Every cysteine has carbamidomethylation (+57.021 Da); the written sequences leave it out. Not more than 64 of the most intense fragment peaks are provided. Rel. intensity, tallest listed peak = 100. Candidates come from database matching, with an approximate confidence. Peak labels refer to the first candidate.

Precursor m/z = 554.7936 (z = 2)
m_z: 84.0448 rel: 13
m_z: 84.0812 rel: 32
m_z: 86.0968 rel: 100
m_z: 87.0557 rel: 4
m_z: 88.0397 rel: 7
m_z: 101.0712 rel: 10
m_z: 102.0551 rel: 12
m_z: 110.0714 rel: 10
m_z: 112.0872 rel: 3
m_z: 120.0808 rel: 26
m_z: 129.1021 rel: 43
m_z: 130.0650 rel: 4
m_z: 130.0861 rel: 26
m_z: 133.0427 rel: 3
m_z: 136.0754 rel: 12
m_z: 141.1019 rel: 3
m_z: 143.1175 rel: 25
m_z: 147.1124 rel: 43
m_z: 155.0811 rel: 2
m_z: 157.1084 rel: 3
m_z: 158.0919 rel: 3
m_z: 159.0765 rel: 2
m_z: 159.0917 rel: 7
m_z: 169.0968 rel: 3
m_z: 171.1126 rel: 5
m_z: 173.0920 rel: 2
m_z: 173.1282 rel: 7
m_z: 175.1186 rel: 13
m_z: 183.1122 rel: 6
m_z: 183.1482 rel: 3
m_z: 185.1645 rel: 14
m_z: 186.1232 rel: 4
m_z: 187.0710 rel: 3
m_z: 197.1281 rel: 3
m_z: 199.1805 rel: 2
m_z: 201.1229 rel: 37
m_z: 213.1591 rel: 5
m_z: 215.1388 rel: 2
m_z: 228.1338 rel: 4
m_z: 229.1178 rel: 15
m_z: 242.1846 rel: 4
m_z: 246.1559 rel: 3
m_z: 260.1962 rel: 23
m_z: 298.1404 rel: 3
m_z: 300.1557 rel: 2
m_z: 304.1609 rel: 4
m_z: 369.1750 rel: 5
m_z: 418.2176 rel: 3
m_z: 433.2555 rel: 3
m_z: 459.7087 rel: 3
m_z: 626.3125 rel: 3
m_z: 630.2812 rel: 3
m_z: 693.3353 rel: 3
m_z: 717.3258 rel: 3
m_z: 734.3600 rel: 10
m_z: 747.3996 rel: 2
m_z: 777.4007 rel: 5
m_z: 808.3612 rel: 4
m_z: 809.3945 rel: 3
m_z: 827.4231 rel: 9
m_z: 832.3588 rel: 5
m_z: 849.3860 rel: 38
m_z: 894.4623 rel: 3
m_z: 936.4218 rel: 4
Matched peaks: 147.1124 y1, 260.1962 y2, 433.2555 b3, 734.3600 b5, 849.3860 b6, 129.1021 y1-H2O, 130.0861 y1-NH3, 242.1846 y2-H2O, 832.3588 b6-NH3, 201.1229 internal DL-CO, 229.1178 internal DL, 84.0812 Imm-K-NH3, 86.0968 Imm-L/I, 88.0397 Imm-D, 112.0872 Imm-R-NH3, 136.0754 Imm-Y, 159.0917 Imm-W
Proposed sequence: RLYWDDLK
Chance of being right: 0.99
Chemical formula: C52H77N13O14; Calculated mass: 1107.5713 Da; Mass error: +1.2 ppm; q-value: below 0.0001; Species: Homo sapiens; Residues whose order the peaks leave open: R1-Y3, W4-D5

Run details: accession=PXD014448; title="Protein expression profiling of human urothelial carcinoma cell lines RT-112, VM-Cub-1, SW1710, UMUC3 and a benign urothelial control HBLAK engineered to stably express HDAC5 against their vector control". The biological material was derived from Homo sapiens. Sample details: strain: UM-UC-3; material: cultured cells; genotype: HDAC5 overexpression (lentiviral); health: urothelial carcinoma; medium: DMEM GlutaMAX with 10% fetal calf serum. Enzymatic digestion was performed using trypsin. Acquisition: HCD on Q Exactive.